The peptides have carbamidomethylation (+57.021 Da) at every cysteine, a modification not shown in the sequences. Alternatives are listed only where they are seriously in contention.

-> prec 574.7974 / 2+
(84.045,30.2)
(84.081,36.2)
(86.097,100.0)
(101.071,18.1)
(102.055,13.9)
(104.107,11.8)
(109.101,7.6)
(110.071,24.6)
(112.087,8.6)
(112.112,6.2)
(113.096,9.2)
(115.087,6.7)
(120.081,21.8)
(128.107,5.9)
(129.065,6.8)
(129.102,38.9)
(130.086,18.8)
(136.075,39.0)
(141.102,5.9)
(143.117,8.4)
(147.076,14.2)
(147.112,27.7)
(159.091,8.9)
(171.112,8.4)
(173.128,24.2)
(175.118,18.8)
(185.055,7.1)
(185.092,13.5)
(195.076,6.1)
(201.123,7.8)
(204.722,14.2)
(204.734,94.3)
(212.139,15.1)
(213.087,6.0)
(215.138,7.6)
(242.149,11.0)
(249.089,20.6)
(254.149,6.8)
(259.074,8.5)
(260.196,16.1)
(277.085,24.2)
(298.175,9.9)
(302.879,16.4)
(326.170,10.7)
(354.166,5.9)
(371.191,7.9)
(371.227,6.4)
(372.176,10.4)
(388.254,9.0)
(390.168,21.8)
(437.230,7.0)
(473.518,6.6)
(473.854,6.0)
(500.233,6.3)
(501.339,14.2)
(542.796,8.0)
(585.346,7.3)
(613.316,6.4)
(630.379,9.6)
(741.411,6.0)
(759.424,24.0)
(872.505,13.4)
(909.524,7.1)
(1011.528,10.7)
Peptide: M(ox)ELQ(deam)EIQLK - low, 50% or M(ox)EIQ(deam)EIQLK - low, 50%
Leucine and isoleucine cannot be told apart here.
Marked peaks for the first candidate:
mz,ion
84.045,immonium E-H2O
84.081,immonium K-NH3
86.097,immonium L/I
101.071,immonium Q
102.055,immonium E
129.102,y1-H2O
130.086,y1-NH3
147.112,y1
213.087,b2-CH4SO
249.089,a2
259.074,b2-H2O
260.196,y2
277.085,b2
326.170,b3-CH4SO
354.166,internal ELQ(deam)-H2O
371.191,internal EIQ
371.227,y3-NH3
372.176,internal ELQ(deam)
388.254,y3
390.168,b3
500.233,internal Q(deam)EIQ
501.339,y4
542.796,precursor-CH4SO²⁺
630.379,y5
741.411,y6-H2O
759.424,y6
872.505,y7

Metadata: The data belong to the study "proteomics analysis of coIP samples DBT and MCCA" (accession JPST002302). Species: Mus musculus. Proteolytic enzyme: trypsin. Acquisition: HCD on Q Exactive.